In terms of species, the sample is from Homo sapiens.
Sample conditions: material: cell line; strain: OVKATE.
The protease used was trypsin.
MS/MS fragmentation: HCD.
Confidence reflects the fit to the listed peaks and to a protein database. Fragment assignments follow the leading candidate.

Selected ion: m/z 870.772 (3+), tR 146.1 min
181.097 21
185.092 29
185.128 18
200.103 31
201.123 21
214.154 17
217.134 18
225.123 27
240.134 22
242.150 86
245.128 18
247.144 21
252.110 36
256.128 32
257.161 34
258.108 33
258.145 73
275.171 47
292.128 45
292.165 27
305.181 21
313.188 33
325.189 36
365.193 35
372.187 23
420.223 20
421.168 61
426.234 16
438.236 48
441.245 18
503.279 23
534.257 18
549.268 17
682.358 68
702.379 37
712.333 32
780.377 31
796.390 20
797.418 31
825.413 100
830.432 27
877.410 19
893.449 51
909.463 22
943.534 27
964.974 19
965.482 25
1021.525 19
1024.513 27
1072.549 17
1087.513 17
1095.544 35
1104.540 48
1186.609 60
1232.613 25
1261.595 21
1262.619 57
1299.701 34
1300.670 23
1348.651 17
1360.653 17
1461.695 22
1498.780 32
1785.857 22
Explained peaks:
mz,ion
275.17,y2
438.24,y3
682.36,y5
796.39,y6
1024.51,y8
1095.54,y9
1232.61,y10
1360.65,y12
1461.70,y13
1785.86,y16
893.45,y16^2
292.17,b2
420.22,b3
549.27,b4
712.33,b5
825.41,b6
1021.53,b8
964.97,b17^2
257.16,y2-H2O
258.15,y2-NH3
1087.51,y19-NH3^2
797.42,a6
325.19,internal PVQ
421.17,internal YQE
426.23,internal PVQT
534.26,internal QEYI
965.48,b17^2 isotope
Ranked matches:
1) KYQEYIPVQTGAHADLNPFYQK (0.99)
Modified residues: none; Molecular formula: C121H176N30O35; Calculated mass: 2609.2914 Da; Matched intensity: 46%; Bond coverage: 15 of 21; Organism: Homo sapiens